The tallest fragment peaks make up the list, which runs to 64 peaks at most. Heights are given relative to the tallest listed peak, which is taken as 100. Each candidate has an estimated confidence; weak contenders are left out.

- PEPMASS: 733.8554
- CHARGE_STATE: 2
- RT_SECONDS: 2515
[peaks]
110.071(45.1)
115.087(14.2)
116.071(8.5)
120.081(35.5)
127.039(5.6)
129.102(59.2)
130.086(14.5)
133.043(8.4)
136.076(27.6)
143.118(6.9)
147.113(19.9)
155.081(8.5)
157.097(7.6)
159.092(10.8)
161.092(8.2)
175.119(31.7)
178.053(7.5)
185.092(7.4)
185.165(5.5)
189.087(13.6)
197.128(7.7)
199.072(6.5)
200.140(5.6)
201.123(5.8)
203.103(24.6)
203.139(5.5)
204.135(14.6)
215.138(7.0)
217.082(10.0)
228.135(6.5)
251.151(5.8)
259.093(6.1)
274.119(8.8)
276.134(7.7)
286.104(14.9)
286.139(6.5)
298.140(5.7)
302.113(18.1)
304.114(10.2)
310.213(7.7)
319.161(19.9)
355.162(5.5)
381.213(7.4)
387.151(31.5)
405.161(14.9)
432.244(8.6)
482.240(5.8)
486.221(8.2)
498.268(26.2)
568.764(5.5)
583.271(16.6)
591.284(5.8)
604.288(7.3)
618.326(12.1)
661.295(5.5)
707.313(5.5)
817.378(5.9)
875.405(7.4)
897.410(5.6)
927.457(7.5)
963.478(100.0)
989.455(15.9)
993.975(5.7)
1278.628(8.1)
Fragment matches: 963.478 -> y8+ | 129.102 -> y1-H2O+ | 387.151 -> b4-H2O+ | 136.076 -> imm Y | 147.113 -> y1+ | 583.271 -> b6-H2O+ | 405.161 -> b4+ | 286.104 -> b3-H2O+ | 130.086 -> y1-NH3+ | 189.087 -> b2+ | 304.114 -> b3+ | 486.221 -> b5-H2O+ | 161.092 -> a2+ | 1278.628 -> y11+ | 381.213 -> y3+ | 201.123 -> y2-NH3+ | 482.240 -> y8++ | 200.140 -> y2-H2O+ | 355.162 -> internal PEQ
Sequence: TSDTVPEQLDYAK
Est. probability: 99%
Backbone bonds with an ion: 6 of 12 | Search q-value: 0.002 | Precursor neutral mass: 1465.696 Da | Cleavage: one end was not made by the enzyme

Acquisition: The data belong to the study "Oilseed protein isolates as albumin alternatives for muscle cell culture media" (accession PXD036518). Conditions of this sample: organism: Brassica napus; material: rapeseed protein isolate; extract: alkaline extraction, acid precipitation, soluble at pH 7.2, ultrafiltration 3 kDa. Digestion was done with trypsin. Spectra from Orbitrap Exploris 480, fragmentation method HCD.